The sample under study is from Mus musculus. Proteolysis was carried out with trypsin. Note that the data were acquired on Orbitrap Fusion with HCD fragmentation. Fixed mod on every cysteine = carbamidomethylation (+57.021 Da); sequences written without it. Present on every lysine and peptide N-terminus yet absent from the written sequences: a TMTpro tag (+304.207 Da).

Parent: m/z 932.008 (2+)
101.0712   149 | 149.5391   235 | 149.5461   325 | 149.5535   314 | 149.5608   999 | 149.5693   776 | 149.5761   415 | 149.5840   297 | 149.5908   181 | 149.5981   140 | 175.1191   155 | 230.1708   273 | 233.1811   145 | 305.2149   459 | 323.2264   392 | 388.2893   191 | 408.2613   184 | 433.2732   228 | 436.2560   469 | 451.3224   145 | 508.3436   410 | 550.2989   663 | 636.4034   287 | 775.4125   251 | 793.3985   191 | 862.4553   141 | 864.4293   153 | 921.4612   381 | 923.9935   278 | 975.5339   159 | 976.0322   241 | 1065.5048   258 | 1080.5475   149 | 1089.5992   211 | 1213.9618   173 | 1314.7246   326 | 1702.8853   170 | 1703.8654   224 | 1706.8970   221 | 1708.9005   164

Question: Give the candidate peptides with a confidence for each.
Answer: MNPQSAFFQGK
P(correct): 99%

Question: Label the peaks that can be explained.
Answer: 550.2989 -> b2+, 436.2560 -> b1+, 305.2149 -> whole tag, 508.3436 -> y2+, 636.4034 -> y3+, 775.4125 -> b4+, 408.2613 -> a1+, 101.0712 -> imm. Q, 1080.5475 -> b7+, 451.3224 -> y1+

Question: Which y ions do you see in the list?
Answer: y1, y2 and y3.

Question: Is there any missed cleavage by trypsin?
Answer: None present.